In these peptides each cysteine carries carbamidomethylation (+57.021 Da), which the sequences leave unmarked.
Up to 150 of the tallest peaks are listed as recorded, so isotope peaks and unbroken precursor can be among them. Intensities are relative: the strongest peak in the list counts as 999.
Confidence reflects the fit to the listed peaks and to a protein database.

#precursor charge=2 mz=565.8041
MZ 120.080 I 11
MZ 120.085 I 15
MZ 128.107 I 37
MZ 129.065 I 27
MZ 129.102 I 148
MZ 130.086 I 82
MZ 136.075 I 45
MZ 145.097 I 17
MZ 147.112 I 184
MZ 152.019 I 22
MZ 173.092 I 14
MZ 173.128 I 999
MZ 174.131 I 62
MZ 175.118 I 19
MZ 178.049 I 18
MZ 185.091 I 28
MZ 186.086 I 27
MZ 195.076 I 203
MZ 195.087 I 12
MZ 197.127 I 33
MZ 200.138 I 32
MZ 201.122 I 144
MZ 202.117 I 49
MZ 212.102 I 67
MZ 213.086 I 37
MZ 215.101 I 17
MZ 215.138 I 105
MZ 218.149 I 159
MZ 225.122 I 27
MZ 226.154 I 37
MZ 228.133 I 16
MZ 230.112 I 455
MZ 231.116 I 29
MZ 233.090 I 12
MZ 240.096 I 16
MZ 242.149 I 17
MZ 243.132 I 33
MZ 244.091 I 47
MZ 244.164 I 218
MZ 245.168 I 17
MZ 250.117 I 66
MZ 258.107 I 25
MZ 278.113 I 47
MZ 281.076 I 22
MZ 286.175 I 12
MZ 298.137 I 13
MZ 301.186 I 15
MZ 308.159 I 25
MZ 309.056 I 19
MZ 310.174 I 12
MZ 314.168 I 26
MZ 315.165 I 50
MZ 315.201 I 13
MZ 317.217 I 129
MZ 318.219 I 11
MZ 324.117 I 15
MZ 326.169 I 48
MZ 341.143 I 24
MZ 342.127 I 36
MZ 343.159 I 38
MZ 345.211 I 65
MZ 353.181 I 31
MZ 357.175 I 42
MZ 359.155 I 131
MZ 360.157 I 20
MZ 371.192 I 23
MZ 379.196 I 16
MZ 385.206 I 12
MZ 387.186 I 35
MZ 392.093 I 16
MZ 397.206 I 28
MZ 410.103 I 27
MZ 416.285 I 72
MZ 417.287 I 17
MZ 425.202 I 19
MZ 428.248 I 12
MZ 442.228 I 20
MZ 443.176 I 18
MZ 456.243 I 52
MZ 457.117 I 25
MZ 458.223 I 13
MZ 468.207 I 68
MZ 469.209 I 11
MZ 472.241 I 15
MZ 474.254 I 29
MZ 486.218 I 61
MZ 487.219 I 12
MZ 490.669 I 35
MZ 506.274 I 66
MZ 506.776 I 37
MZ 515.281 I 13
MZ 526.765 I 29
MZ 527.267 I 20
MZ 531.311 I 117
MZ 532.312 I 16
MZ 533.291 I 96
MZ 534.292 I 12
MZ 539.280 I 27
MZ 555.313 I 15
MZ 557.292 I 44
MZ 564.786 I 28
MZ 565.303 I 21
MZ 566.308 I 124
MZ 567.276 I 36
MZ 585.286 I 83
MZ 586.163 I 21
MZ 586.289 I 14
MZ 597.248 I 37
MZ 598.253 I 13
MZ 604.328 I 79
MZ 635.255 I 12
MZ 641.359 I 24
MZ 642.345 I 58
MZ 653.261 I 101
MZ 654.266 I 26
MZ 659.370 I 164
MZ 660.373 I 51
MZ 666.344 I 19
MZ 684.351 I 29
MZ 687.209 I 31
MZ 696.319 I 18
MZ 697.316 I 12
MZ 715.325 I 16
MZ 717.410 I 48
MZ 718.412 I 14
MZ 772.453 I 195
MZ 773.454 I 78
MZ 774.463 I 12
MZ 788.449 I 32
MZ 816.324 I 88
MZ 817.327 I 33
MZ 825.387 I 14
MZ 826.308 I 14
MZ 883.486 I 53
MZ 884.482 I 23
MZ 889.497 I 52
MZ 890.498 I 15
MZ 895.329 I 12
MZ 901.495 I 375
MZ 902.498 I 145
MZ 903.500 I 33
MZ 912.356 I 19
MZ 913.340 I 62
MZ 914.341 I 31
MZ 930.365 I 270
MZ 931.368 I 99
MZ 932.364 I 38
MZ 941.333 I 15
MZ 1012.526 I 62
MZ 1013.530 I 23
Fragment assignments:
* 147.112 = y1
* 218.149 = y2
* 317.217 = y3
* 416.285 = y4
* 531.311 = y5
* 659.370 = y6
* 772.453 = y7
* 901.495 = y8
* 515.281 = y9^2
* 230.112 = b2
* 359.155 = b3
* 472.241 = b4
* 715.325 = b6
* 129.102 = y1-H2O
* 130.086 = y1-NH3
* 200.138 = y2-H2O
* 201.122 = y2-NH3
* 641.359 = y6-H2O
* 642.345 = y6-NH3
* 883.486 = y8-H2O
* 1012.526 = y9-NH3
* 506.274 = y9-H2O^2
* 212.102 = b2-H2O
* 213.086 = b2-NH3
* 341.143 = b3-H2O
* 342.127 = b3-NH3
* 202.117 = a2
* 557.292 = prec-NH3^2
* 314.168 = internal DVV
* 343.159 = internal QDV
* 353.181 = internal QEL-H2O
* 357.175 = internal LQD
* 371.192 = internal QEL
* 385.206 = internal DVVA
* 442.228 = internal QDVV
* 456.243 = internal LQDV
* 486.218 = internal ELQD
* 231.116 = b2 13C
* 318.219 = y3 13C
* 360.157 = b3 13C
* 417.287 = y4 13C
* 487.219 = internal ELQD 13C
* 506.776 = y9-H2O^2 13C
* 532.312 = y5 13C
* 660.373 = y6 13C
* 773.454 = y7 13C
* 774.463 = y7 13C2
* 884.482 = y8-H2O 13C
* 902.498 = y8 13C
* 903.500 = y8 13C2
* 1013.530 = y9-NH3 13C
Rank 1: TQELQDVVAK, 99%
Molecular formula: C48H83N13O18
Calculated mass: 1129.5979 Da
Intensity explained: 44%
Cleavages seen: 9 of 9
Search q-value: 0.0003
Protein's organism: Mus musculus

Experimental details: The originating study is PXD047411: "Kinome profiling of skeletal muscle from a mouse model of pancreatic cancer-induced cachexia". Taxonomy: Mus musculus. Quadriceps lysate (1 mg protein) enriched on multiplexed kinase inhibitor beads, then reduced, alkylated and digested with trypsin; C18 cleanup; nanoLC C18 120-min gradient; Orbitrap data-dependent acquisition with HCD. Experimental condition: strain: C57BL/6J; material: quadriceps muscle; extract: multiplexed kinase inhibitor bead enrichment. Enzyme used for proteolysis: trypsin. The mass spectrometer used was Q Exactive HF, with HCD as the fragmentation method.